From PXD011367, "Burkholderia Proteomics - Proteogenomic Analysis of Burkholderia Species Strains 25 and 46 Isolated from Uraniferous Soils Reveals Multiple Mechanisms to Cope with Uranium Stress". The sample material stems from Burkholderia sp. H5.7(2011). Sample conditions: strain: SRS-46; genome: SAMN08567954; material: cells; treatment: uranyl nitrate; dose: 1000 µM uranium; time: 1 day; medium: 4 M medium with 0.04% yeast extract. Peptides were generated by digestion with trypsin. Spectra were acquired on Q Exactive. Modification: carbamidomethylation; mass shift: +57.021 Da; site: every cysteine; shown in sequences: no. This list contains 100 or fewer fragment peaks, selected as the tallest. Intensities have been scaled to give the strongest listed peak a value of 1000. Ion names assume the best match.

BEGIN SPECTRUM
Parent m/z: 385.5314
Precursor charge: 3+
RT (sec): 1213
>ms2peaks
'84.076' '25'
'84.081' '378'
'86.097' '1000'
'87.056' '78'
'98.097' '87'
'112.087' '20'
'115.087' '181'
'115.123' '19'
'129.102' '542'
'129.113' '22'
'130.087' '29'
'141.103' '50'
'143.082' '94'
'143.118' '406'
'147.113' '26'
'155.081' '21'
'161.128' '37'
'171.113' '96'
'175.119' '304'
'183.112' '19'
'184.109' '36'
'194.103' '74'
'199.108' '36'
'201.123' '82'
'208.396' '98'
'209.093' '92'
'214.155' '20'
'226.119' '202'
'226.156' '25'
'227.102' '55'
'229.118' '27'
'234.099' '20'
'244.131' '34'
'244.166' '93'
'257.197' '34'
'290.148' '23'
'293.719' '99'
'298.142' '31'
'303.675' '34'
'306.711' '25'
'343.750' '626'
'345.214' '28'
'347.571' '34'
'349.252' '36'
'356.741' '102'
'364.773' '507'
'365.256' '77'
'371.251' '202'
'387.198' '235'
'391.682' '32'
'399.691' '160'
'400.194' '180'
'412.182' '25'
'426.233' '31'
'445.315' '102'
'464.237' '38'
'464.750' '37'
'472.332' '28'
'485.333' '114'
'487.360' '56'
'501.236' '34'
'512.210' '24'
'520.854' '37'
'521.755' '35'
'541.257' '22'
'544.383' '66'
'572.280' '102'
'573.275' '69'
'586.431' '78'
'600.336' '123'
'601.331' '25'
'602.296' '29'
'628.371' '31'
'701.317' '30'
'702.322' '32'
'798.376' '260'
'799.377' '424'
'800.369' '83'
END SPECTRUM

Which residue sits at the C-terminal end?
Residue: arginine (R).

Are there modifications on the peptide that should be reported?
None to report.

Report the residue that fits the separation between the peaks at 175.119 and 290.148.
Gap 115.029: aspartate (D), residue mass 115.027.

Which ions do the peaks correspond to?
175.119 = y1 +R, 290.148 = y2 +D, 387.198 = y3 +P, 194.103 = y3 2+, 572.280 = y5 +AN, 701.317 = y6 +E, 798.376 = y7 +P, 399.691 = y7 2+, 229.118 = b2 +ID, 201.123 = a2, 298.142 = PEA internal, 412.182 = PEAN internal, 426.233 = KPEA internal, 84.081 = imm(K-NH3), 86.097 = imm(L/I), 87.056 = imm(N), 112.087 = imm(R-NH3), 129.113 = imm(R)

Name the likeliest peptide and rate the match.
IDKPEANPDR (prob. 99%)

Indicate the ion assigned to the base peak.
m/z 86.097 represents imm(L/I), namely the immonium ion of leucine or isoleucine.

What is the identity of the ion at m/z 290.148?
The m/z 290.148 peak is y2, meaning the last 2 residues (DR), charge 1+.

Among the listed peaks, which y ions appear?
y1, y2, y3, y5, y6 and y7.